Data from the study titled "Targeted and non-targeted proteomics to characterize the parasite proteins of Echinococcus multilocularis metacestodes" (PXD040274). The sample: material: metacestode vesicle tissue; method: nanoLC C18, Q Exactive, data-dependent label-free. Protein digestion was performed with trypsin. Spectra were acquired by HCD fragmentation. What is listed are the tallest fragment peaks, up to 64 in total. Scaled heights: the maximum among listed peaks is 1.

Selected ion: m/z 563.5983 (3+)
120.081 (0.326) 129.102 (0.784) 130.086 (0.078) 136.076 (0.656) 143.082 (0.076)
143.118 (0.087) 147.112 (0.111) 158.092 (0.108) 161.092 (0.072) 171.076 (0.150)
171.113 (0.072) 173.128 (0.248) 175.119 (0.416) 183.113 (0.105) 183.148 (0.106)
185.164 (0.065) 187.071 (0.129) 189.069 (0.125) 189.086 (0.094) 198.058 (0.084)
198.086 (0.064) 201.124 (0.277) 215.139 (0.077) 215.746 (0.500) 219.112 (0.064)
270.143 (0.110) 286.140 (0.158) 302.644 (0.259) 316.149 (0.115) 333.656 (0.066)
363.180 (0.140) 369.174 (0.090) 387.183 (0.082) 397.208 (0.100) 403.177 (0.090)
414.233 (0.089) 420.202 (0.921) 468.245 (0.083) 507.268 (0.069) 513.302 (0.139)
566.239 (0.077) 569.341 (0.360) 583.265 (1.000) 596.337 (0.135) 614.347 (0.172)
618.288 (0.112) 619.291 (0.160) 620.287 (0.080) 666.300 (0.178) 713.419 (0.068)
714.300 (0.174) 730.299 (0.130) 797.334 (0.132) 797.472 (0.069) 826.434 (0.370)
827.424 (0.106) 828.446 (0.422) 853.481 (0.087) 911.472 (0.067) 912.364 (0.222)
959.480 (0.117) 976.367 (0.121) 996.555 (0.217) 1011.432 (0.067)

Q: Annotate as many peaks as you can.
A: y1 +R 175.119; y3 +GM 363.180; y4 +G 420.202; y5 +Y 583.265; y6 +M(+15.99) 730.299; y8 +DM 976.367; b4 414.233; b5 +V 513.302; b6 +T 614.347; b7 +V 713.419; b8 +D 828.446; b9 +M 959.480; y1-NH3 158.092; y4-NH3 403.177; y5-NH3 566.239; y6-CH4SO 666.300; y8-CH4SO 912.364; y9-CH4SO 1011.432; b4-NH3 397.208; b6-H2O 596.337; internal-VT-CO 173.128; internal-VT-H2O 183.113; internal-GE 187.071; internal-GM 189.069; internal-VT 201.124; internal-VGE 286.140; internal-TVD 316.149; imm. Y 136.076

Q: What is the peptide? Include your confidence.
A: KVGEVTVDMM(+15.99)YGGMR (prob. 85%) / KVGEVTVDM(+15.99)MYGGMR (prob. 10%)

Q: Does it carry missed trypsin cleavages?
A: Uncut after K1; total 1.

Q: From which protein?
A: Citrate synthase (EmuJ_001028500, A0A068YK77), residues 60 to 74.

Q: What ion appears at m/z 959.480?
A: m/z 959.480 is identified as b9, representing the first 9 residues (KVGEVTVDM), charge 1+.